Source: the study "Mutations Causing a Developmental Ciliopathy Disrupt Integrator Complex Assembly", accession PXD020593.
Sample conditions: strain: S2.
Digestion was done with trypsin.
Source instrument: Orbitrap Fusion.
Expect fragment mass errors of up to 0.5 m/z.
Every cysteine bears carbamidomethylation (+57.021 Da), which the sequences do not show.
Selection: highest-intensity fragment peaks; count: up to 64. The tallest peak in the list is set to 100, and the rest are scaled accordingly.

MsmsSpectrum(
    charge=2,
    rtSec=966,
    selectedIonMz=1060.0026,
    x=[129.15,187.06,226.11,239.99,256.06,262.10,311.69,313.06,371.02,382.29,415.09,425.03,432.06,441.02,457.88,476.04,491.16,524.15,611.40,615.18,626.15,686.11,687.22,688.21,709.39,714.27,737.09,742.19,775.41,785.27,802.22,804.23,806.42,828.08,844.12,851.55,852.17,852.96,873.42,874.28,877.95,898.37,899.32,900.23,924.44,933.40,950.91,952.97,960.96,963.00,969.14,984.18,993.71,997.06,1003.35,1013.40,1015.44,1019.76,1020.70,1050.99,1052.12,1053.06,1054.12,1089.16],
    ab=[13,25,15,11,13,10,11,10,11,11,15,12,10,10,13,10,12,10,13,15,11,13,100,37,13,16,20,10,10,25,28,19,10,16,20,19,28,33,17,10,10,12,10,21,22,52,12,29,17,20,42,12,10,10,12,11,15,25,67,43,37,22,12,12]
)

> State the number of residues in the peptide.
Residues: 19.

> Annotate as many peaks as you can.
mz,ion
687.22,y6
1050.99,precursor-H2O 2+
688.21,y6 M+1
952.97,y17 2+
802.22,y7
187.06,a2
785.27,y7-NH3
873.42,y8
491.16,y4
1013.40,b9-NH3
874.28,y8 M+1

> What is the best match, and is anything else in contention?
* TINSPKEEMSEADPVSTQR - 98%

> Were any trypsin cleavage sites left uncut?
It contains 1, located after K6.

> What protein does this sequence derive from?
Serrate RNA effector molecule homolog (Ars2, Q9V9K7, Drosophila melanogaster), residues 300 to 318 (other genes whose proteins hold it: 1).

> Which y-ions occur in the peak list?
y4, y6, y7, y8 and y17.